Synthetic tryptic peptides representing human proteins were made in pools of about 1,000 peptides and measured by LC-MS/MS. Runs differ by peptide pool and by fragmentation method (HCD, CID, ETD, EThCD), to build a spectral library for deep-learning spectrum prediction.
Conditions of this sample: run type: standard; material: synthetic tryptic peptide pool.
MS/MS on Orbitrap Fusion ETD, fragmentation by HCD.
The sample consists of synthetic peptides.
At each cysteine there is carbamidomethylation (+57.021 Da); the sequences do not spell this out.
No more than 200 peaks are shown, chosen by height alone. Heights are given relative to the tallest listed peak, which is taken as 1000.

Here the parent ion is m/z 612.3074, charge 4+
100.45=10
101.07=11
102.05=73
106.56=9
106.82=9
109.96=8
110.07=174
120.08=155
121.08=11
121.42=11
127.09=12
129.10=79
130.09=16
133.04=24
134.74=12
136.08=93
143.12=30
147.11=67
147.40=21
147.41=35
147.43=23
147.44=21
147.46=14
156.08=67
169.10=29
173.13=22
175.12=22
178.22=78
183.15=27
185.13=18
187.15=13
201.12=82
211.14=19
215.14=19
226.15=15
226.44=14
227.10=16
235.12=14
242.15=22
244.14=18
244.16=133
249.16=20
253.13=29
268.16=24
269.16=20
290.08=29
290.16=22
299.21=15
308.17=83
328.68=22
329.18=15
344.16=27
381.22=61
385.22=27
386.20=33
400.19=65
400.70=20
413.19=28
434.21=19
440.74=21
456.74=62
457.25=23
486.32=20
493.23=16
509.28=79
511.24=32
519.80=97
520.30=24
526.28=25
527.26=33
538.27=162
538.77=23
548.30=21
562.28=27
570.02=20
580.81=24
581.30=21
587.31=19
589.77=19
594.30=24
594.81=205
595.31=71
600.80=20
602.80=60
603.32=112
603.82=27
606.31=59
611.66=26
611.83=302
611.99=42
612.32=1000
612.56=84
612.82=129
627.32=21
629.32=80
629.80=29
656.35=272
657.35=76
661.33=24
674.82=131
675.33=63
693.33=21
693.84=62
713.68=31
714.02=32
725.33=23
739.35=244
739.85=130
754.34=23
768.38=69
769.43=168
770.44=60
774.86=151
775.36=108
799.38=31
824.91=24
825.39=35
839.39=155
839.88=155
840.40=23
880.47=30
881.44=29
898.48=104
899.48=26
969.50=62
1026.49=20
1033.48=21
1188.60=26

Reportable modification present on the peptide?
Negative.

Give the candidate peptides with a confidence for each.
GIHPEQHIYICEAELFQHPK, probability 99%

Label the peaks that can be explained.
Q immonium = 101.07, E immonium = 102.05, H immonium = 110.07, F immonium = 120.08, F immonium isotope = 121.08, y1-18 = 129.10, y1-17 = 130.09, C(cam) immonium = 133.04, Y immonium = 136.08, a2 = 143.12, y1 = 147.11, y2-18 = 226.15, int. PE = 227.10, int. HP = 235.12, y2 = 244.16, int. CE = 290.08, b3-18 = 290.16, b3 = 308.17, y5^2+ = 328.68, y5^2+ isotope = 329.18, y3 = 381.22, y6^2+ = 385.22, b7^2+ = 400.19, b7^2+ isotope = 400.70, int. FQH = 413.19, y7-18^2+ = 440.74, b8^2+ = 456.74, b8^2+ isotope = 457.25, b12^3+ = 493.23, y4 = 509.28, int. LFQH = 526.28, b9^2+ = 538.27, b9^2+ isotope = 538.77, b10^2+ = 594.81, b10^2+ isotope = 595.31, y10^2+ = 629.80, y5 = 656.35, y5 isotope = 657.35, b11^2+ = 674.82, b11^2+ isotope = 675.33, y17^3+ = 713.68, y17^3+ isotope = 714.02, b12^2+ = 739.35, b12^2+ isotope = 739.85, y6 = 769.43, y6 isotope = 770.44, b13^2+ = 774.86, b13^2+ isotope = 775.36, b7 = 799.38, b14^2+ = 839.39, b14^2+ isotope = 839.88, y7-18 = 880.47, y7-17 = 881.44, y7 = 898.48, y7 isotope = 899.48, y8 = 969.50, b17^2+ = 1033.48, b10 = 1188.60

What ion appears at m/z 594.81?
You are looking at b10^2+ at m/z 594.81, which corresponds to the first 10 residues (GIHPEQHIYI), charge 2+.

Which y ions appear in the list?
y1, y2, y3, y4, y5, y6, y7, y8, y10 and y17.

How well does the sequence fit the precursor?
The calculated value is m/z 612.3048, and the resulting error is +4.3 ppm.

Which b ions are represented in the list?
b3, b7, b8, b9, b10, b11, b12, b13, b14 and b17.